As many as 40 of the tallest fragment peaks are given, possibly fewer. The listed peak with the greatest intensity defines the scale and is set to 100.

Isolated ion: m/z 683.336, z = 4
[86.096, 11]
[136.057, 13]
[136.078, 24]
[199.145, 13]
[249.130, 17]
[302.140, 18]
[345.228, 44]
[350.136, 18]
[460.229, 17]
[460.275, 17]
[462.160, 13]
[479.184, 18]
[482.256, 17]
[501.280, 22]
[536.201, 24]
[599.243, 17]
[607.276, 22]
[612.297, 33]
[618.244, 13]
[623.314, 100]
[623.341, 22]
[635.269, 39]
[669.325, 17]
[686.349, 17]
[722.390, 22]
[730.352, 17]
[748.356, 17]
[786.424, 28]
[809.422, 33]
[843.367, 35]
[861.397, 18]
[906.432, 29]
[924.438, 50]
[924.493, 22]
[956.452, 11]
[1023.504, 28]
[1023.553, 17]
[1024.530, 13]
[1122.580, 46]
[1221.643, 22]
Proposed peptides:
* TFDN[+0.9840]GVIC[+57.0215]ASEQSVVVVDSVYDAVR	highly likely, 95%
Modified residues: deamidation on N4 and carbamidomethylation on C8
Intensity explained: 61%
Protein match: Bifunctional aldehyde-alcohol dehydrogenase AdhE (adhE, P0A9Q8)
Protein positions: 239-263
Species: Escherichia coli
Order not fixed by the main ion series: T1-N4, C8-V14, Y21-D22, A23-R25
Fragment assignments: Imm-L/I at 86.10, Imm-Y at 136.08, VV internal at 199.15, y(3) at 345.23, YDA internal at 350.14, b(4) at 479.18, b(5) at 536.20, a(6) at 607.28, b(6)-NH3 at 618.24, y(5) at 623.31, b(6) at 635.27, y(6) at 722.39, b(7)-H2O at 730.35, b(7) at 748.36, y(7) at 809.42, y(8)-H2O at 906.43, y(8) at 924.44, y(9) at 1023.50, y(10) at 1122.58, y(11) at 1221.64

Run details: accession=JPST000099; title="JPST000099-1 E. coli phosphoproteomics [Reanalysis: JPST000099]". This one is from Escherichia coli. Sample conditions: extract: phosphopeptide enrichment. The digestion used trypsin. Instrument used: TripleTOF 5600.